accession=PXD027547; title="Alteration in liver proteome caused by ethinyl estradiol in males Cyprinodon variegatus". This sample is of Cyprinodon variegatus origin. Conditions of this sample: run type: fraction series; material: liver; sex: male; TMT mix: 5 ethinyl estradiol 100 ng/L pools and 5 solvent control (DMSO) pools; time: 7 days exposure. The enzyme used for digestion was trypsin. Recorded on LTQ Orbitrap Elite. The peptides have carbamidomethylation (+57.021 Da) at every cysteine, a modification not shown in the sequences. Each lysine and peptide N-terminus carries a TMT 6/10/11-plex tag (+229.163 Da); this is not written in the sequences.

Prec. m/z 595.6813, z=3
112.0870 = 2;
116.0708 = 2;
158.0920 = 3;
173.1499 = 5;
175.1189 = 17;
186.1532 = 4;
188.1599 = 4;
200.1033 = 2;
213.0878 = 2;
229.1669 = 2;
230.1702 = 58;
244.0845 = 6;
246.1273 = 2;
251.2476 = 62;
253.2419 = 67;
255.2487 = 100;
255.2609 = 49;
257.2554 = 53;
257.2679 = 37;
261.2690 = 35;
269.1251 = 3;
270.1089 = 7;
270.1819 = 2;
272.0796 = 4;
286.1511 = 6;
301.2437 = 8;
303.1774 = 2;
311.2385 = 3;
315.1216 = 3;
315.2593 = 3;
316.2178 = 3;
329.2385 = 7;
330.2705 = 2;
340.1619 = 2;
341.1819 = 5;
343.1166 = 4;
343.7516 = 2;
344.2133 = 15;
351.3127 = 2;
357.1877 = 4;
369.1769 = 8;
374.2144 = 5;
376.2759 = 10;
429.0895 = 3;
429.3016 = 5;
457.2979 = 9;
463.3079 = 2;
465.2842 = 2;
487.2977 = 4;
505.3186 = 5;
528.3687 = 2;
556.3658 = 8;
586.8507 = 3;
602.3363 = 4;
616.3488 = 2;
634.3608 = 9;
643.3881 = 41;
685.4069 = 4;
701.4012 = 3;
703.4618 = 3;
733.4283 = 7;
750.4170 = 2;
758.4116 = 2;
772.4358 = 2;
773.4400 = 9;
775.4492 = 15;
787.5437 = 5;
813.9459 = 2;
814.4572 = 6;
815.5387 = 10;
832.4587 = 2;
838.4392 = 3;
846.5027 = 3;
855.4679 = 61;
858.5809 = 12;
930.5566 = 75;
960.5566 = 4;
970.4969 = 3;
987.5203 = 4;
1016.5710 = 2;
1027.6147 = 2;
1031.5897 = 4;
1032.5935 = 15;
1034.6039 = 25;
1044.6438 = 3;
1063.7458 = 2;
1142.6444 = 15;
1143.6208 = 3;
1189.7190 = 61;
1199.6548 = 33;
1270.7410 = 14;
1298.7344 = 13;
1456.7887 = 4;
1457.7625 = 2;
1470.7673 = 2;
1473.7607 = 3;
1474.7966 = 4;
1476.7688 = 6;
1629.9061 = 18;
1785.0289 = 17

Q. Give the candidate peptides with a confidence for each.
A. VKEDPDGVIAQR
Confidence: 99%
Other candidates: none found

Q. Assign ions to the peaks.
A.
175.1189: y1
303.1774: y2
374.2144: y3
487.2977: y4
643.3881: y6
758.4116: y7
855.4679: y8
970.4969: y9
1456.7887: y11
329.2385: b1
343.7516: b2 2+
815.5387: b3
930.5566: b4
1027.6147: b5
1142.6444: b6
1298.7344: b8
158.0920: y1-NH3
286.1511: y2-NH3
357.1877: y3-NH3
838.4392: y8-NH3
301.2437: a1
787.5437: a3
1270.7410: a8
1785.0289: precursor
270.1089: int PDG
270.1819: int GVI
369.1769: int PDGV
602.3363: int KED
112.0870: imm. R-NH3
230.1702: tag ion

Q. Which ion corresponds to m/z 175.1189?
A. At m/z 175.1189 the ion is y1, which denotes the last residue (R), charge 1+.

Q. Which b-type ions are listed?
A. b1, b2, b3, b4, b5, b6 and b8.